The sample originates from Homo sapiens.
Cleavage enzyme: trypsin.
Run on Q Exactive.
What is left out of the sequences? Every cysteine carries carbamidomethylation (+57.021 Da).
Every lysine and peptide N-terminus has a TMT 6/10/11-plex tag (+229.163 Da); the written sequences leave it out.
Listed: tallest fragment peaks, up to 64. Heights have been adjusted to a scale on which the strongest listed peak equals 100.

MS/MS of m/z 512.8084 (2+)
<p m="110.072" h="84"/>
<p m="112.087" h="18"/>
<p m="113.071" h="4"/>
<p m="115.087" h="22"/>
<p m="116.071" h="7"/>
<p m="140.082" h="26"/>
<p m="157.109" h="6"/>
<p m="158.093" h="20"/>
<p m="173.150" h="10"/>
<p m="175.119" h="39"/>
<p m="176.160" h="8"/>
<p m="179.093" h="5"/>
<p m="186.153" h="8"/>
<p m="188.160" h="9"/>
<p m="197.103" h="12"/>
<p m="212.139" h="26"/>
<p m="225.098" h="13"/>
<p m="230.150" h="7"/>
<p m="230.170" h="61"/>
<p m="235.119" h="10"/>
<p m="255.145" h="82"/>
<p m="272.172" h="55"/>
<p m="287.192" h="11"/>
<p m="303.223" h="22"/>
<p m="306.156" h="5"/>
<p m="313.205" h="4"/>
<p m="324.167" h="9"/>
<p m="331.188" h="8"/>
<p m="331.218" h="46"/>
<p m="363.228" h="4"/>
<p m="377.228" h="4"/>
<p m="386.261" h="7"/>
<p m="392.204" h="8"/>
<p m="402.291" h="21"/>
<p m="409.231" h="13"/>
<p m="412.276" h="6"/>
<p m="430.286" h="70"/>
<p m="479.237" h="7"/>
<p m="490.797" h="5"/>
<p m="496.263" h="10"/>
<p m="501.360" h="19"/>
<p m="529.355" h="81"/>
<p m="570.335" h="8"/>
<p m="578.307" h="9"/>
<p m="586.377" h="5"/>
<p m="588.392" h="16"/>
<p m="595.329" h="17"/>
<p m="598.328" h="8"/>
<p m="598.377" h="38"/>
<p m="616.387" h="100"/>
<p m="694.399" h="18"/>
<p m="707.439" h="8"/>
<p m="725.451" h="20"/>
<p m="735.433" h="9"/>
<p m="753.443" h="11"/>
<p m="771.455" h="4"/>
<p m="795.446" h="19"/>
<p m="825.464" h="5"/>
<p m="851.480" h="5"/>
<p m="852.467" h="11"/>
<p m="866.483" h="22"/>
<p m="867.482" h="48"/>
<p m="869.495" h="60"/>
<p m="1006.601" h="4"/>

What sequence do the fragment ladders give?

With m/z 512.8084 and charge 2+, the precursor has a neutral mass of 1023.602 Da.

Here is the y series, read from the C-terminus and starting from water plus a proton (19.018):
y1 175.119: +156.101 = R
y2 272.172: +97.053 = P
y3 409.231: +137.059 = H
y4 496.263: +87.032 = S
y5 595.329: +99.066 = V
y6 694.399: +99.070 = V
From the final y ion to the whole peptide (MH+): 330.21 = T with the terminal +229.16

b series, reading in from the N-terminus, initial value a proton (1.007):
b1 331.218: +330.211 = T with the terminal +229.16
b2 430.286: +99.068 = V
b3 529.355: +99.069 = V
b4 616.387: +87.032 = S
b5 753.443: +137.056 = H
MH+ less water exceeds the last b ion by 253.16, corresponding to a mass that would fit P + R

Record: peptide TVVSHPR, matched; mass 1023.603 Da, calculated.

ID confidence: 99%
Annotation:
  175.119 y1
  272.172 y2
  409.231 y3
  496.263 y4
  595.329 y5
  694.399 y6
  331.218 b1
  430.286 b2
  529.355 b3
  616.387 b4
  753.443 b5
  377.228 b5++
  157.109 y1-H2O
  158.093 y1-NH3
  255.145 y2-NH3
  392.204 y3-NH3
  479.237 y4-NH3
  578.307 y5-NH3
  412.276 b2-H2O
  598.377 b4-H2O
  735.433 b5-H2O
  303.223 a1
  402.291 a2
  501.360 a3
  588.392 a4
  725.451 a5
  197.103 int(SH-CO)
  225.098 int(SH)
  235.119 int(HP)
  306.156 int(VSH-H2O)
  324.167 int(VSH)
  110.072 immonium H
  112.087 immonium R-NH3
  230.170 whole tag